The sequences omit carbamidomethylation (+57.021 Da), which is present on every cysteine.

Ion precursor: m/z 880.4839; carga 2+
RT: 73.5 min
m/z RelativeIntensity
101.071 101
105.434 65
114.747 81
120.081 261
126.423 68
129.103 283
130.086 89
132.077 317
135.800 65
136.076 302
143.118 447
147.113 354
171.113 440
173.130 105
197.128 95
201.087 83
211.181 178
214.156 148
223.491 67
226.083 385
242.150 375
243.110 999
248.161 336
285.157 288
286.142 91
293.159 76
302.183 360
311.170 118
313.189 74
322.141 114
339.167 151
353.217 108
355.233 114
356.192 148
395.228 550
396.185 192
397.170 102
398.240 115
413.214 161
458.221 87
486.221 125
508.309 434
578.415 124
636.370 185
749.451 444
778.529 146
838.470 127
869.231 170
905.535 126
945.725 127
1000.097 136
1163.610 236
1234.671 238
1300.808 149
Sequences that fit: {"GLNQLAEEGVIQIFTK": 0.99}
Modified residues: none
Molecular formula: C79H130N20O25
Theoretical neutral mass: 1758.9516 Da
Matched intensity: 65%
Cleavages seen: 12 of 15
Source protein: Peptide chain release factor 3 (prfC, A0A0B7GX67)
Labelled peaks: 101.071 -> imm(Q), 120.081 -> imm(F), 129.103 -> y1-H2O, 130.086 -> y1-NH3, 143.118 -> a2, 147.113 -> y1, 171.113 -> b2, 201.087 -> AE internal, 214.156 -> QL-CO internal, 242.150 -> QL internal, 243.110 -> NQ internal, 248.161 -> y2, 285.157 -> b3, 286.142 -> EGV internal, 313.189 -> QLA internal, 355.233 -> IQI internal, 356.192 -> LNQ internal, 395.228 -> y3, 396.185 -> b4-NH3, 398.240 -> GVIQ internal, 413.214 -> b4, 508.309 -> y4, 636.370 -> y5, 749.451 -> y6, 905.535 -> y8, 1163.610 -> y10, 1234.671 -> y11

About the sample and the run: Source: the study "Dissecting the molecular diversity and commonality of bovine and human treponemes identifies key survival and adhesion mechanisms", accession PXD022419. Sample conditions: material: cell pellet. Protein digestion was performed with trypsin. What were the spectra measured on? Q Exactive.